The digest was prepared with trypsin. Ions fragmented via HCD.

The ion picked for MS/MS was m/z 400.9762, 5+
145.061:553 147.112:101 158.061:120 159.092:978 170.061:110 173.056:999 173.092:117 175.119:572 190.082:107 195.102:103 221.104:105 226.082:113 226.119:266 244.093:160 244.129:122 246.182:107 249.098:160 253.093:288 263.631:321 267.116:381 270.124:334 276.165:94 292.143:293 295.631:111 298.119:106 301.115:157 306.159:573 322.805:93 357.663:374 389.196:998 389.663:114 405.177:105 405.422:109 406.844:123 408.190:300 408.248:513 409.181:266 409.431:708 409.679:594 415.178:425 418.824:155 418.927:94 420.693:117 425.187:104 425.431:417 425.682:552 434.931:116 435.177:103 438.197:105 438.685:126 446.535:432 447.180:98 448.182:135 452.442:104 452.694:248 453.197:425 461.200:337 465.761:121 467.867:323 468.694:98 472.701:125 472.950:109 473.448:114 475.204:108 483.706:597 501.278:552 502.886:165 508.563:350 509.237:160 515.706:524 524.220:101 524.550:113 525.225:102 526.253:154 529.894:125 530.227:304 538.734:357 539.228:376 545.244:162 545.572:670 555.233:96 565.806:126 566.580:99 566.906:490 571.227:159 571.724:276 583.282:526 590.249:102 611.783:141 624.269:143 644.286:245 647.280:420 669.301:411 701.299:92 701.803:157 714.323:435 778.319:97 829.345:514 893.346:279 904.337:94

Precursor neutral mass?
Using (m/z − 1.00728) × 5, the mass is 1999.845 Da.

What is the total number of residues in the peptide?
The peptide has 16 residues.

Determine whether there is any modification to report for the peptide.
Yes; oxidation on M14.

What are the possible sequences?
IGDQWDKQHDMGHM(+15.99)MR (0.85); or IGDQWDKQHDMGHMM(+15.99)R (0.15)

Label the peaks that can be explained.
175.119: y1
306.159: y2
453.197: y3
295.631: y4++
647.280: y5
778.319: y6
389.663: y6++
893.346: y7
447.180: y7++
515.706: y8++
701.299: y11++
467.867: y11+++
529.894: y12+++
389.196: y3-CH4SO
263.631: y4-CH4SO++
583.282: y5-CH4SO
714.323: y6-CH4SO
357.663: y6-CH4SO++
829.345: y7-CH4SO
415.178: y7-CH4SO++
483.706: y8-CH4SO++
571.227: y9-NH3++
669.301: y11-CH4SO++
159.092: imm(W)
701.803: y11++ isotope

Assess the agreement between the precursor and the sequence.
m/z calculated: 400.9763. Resulting error: -0.3 ppm.

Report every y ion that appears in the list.
y1, y2, y3, y4, y5, y6, y7, y8, y11 and y12.